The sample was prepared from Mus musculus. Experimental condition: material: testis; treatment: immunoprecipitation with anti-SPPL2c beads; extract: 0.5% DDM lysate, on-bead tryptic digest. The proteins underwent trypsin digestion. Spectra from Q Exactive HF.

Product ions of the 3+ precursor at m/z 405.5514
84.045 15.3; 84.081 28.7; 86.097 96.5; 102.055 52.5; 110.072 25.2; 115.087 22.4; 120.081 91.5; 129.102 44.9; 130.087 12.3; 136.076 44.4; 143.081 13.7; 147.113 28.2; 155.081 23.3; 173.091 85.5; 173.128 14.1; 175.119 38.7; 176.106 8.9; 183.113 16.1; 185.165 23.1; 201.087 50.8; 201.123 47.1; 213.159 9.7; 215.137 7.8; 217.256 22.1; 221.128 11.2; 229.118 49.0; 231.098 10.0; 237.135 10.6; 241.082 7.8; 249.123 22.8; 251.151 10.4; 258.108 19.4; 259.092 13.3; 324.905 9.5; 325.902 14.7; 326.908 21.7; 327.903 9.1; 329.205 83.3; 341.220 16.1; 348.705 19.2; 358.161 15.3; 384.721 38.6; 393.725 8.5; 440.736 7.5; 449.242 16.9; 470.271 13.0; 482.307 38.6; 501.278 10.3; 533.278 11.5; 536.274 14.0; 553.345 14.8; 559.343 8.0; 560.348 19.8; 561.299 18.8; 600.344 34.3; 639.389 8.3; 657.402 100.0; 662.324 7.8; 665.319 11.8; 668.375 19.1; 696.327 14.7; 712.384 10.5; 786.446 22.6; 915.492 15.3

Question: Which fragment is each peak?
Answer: immonium E-H2O (84.045), immonium K-NH3 (84.081), immonium L/I (86.097), immonium E (102.055), a2 (173.091), y1 (175.119), b2 (201.087), y6²⁺ (329.205), internal EVE (358.161), y7-H2O²⁺ (384.721), y7²⁺ (393.725), y8-H2O²⁺ (449.242), y5 (560.348), y6-H2O (639.389), y6 (657.402), y7 (786.446), y8 (915.492)

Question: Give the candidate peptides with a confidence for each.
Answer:
  AEVEEPGSLKR (almost certain)
Another precursor seems to contribute: AADAPLPR, charge 2, m/z 405.73; its peaks: b2 (143.081), b3 (258.108), y4 (482.307), y5 (553.345), y6 (668.375)